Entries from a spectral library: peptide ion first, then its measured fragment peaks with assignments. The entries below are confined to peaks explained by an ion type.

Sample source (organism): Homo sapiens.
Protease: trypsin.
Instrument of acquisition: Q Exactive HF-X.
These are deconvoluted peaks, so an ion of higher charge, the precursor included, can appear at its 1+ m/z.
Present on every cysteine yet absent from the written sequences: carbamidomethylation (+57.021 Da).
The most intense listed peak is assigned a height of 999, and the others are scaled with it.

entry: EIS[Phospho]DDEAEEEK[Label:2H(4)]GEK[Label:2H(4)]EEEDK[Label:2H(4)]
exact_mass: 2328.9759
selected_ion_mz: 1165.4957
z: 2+
peak_mz: [971.476, 1041.456, 1044.428, 1103.605, 1116.509, 1156.494, 1361.688, 1490.726, 1561.749, 1672.774, 1690.797, 1788.789, 1805.829, 1920.850, 1989.874]
I: [175, 232, 89, 88, 999, 170, 104, 119, 109, 153, 343, 93, 250, 130, 311]
assignment: ["y8", "b18-H3PO4^2", "y17^2", "y9", "p-H3PO4^2", "p-H2O^2", "y11", "y12", "y13", "y14-H2O", "y14", "y15-NH3", "y15", "y16", "y17-H3PO4"]
Estimated confidence: 99%